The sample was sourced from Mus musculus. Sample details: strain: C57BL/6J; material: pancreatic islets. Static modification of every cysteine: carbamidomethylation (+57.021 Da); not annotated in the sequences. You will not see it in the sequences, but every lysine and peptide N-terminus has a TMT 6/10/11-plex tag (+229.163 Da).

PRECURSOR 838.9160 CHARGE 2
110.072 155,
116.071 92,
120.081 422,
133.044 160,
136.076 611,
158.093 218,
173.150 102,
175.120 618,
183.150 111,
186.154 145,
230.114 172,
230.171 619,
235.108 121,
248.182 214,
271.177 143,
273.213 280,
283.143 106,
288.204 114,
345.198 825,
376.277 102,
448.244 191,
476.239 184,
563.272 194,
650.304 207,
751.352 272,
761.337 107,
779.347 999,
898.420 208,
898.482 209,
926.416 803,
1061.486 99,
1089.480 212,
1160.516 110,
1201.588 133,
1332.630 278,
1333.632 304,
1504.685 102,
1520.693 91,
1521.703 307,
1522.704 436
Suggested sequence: N(deam)MSSEFYATQLR, 99%
Modified residues: deamidation on N1
Molecular formula: C70[13C]4H114N17[15N]O24S
Precursor mass error: +5.7 ppm
Matched intensity: 78%
Organism: Mus musculus
Neutral mass: 1675.817 Da
Order not shown by the fragments: T9-Q10
Fragment matches: 175.120 [y1], 288.204 [y2], 898.482 [y7], 1201.588 [y10], 1332.630 [y11], 345.198 [b1], 476.239 [b2], 563.272 [b3], 650.304 [b4], 779.347 [b5], 926.416 [b6], 1089.480 [b7], 1160.516 [b8], 158.093 [y1-NH3], 271.177 [y2-NH3], 761.337 [b5-H2O], 448.244 [a2], 751.352 [a5], 898.420 [a6], 1061.486 [a7], 230.114 [internal TQ], 235.108 [internal YA], 120.081 [imm(F)], 136.076 [imm(Y)], 230.171 [tag ion], 1333.632 [y11 M+1]